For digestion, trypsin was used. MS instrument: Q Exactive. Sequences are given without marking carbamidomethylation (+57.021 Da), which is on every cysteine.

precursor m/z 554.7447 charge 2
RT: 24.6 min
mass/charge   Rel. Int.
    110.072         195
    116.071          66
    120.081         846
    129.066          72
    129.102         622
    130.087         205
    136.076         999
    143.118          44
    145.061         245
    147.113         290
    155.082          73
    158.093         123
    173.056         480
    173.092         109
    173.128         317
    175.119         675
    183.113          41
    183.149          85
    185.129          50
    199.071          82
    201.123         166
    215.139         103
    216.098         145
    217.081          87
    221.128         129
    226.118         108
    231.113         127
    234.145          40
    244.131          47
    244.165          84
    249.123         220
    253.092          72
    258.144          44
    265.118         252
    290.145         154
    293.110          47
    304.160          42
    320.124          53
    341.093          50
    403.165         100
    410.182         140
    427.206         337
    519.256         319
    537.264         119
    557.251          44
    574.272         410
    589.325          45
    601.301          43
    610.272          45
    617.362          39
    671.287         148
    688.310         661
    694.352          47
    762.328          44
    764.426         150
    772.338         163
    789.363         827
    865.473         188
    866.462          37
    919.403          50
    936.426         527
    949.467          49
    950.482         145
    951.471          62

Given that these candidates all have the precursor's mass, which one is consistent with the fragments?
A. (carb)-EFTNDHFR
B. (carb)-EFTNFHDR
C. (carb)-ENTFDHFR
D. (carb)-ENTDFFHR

It's B: (carb)-EFTNFHDR.

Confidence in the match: probable, 90%
Fragment assignments: 120.081 immonium F, 789.363 y6, 175.119 y1, 688.310 y5, 936.426 y7, 173.056 b1, 574.272 y4, 427.206 y3, 145.061 a1, 249.123 internal-FT, 110.072 immonium H, 772.338 y6-NH3, 290.145 y2, 671.287 y5-NH3, 216.098 internal-TN, 221.128 internal-FT-CO, 231.113 internal-FT-H2O, 158.093 y1-NH3, 403.165 b3-H2O, 253.092 internal-HD, 320.124 b2, 919.403 y7-NH3, 557.251 y4-NH3